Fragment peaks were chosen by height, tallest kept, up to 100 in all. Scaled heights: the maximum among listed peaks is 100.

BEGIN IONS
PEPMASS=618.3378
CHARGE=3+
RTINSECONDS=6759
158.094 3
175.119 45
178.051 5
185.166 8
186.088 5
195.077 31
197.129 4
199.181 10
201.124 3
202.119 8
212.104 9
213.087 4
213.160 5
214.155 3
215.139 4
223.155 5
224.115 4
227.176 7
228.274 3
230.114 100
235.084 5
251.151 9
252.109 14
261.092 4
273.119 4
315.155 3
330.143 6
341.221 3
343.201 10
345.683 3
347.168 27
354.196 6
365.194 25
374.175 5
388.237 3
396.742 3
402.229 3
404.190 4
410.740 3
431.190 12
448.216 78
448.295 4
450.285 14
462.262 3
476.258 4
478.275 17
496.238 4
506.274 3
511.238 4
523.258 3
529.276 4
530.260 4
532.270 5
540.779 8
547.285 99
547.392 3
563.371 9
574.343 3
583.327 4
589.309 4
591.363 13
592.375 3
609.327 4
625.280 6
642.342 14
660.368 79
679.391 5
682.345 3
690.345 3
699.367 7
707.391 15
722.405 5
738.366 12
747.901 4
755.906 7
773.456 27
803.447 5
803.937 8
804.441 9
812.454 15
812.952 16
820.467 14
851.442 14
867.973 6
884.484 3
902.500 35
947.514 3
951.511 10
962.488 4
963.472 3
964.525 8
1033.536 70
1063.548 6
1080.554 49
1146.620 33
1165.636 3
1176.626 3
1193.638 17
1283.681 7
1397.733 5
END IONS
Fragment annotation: y1 +R = 175.119, y3 +GD = 347.168, y4 +T = 448.216, y5 +V = 547.285, y6 +L = 660.368, y7 +I = 773.456, y8 +E = 902.500, y9 +M = 1033.536, y10 +L = 1146.620, y11 +H = 1283.681, y11^2 = 642.342, y12 +N = 1397.733, y12^2 = 699.367, y13^2 +L = 755.906, y14^2 +I = 812.454, b2 +TQ = 230.114, b3 +I = 343.201, b6 +LNH = 707.391, b6^2 = 354.196, b7 +L = 820.467, b7^2 = 410.740, b8 +M = 951.511, b8^2 = 476.258, b9 +E = 1080.554, b9^2 = 540.779, b10 +I = 1193.638, y1-NH3 = 158.094, y2-NH3 = 273.119, y3-NH3 = 330.143, y4-NH3 = 431.190, y5-H2O = 529.276, y5-NH3 = 530.260, y8-H2O = 884.484, y14-NH3^2 = 803.937, y15-NH3^2 = 867.973, b2-H2O = 212.104, b2-NH3 = 213.087, b6-NH3^2 = 345.683, b7-NH3 = 803.447, b7-NH3^2 = 402.229, b9-NH3^2 = 532.270, a2 = 202.119, a6 = 679.391, a10 = 1165.636, int LV-CO = 185.166, int IL-CO = 199.181, int VT = 201.124, int LV = 213.160, int HL-CO = 223.155, int NH-CO = 224.115, int IL = 227.176, int HL = 251.151, int NH = 252.109, int ME = 261.092, int ILN = 341.221, int LNH = 365.194, int LME = 374.175, int ILNH = 478.275, int NHLM = 496.238, int HLME = 511.238, y14-NH3^2 iso1 = 804.441, y14^2 iso1 = 812.952
Best candidate: TQILNHLMEILVTGDR (0.99)
Modified residues: none; Chemical formula: C80H137N23O25S; Calculated mass: 1851.9877 Da; Explained intensity: 83%; From protein: Arylphorin subunit alpha (A0A8R2C8Y4); Position in protein: 359-374; Taxon: Bombyx mori; Measured neutral mass: 1851.992 Da

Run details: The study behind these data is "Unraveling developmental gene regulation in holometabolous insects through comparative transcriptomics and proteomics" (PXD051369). This one is from Bombyx mori. Experimental condition: material: whole animal; time: pupa, day 3 post-pupation; stage: pupa. Proteins were digested with trypsin. Instrument: Orbitrap Exploris 480; fragmentation: HCD.